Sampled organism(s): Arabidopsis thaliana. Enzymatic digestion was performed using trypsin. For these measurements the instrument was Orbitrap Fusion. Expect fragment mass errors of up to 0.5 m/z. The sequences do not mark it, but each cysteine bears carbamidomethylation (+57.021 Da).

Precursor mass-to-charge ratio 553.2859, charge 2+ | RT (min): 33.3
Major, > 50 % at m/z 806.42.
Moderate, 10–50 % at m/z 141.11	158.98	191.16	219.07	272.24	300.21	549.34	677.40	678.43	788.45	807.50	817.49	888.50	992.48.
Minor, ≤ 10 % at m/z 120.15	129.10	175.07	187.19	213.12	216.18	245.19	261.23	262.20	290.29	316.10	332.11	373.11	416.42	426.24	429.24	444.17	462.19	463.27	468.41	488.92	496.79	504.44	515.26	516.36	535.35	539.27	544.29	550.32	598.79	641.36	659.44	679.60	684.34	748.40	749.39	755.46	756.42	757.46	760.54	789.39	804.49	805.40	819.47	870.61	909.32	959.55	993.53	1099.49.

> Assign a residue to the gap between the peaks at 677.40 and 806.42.
gap=129.02; residue=glutamate (E); residue mass=129.04

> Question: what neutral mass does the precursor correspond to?
Neutral mass: 1104.557 Da; formula: (m/z − 1.00728) × 2.

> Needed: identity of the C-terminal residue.
Arginine, i.e. R.

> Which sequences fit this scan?
  IWEQSSLSR, probability 0.99

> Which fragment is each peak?
175.07,y1
262.20,y2
462.19,y4
549.34,y5
677.40,y6
806.42,y7
992.48,y8
496.79,y8++
300.21,b2
429.24,b3
245.19,y2-NH3
659.44,y6-H2O
788.45,y7-H2O
539.27,b4-H2O
272.24,a2
544.29,p-H2O++
158.98,imm. W
678.43,y6 iso1
807.50,y7 iso1
993.53,y8 iso1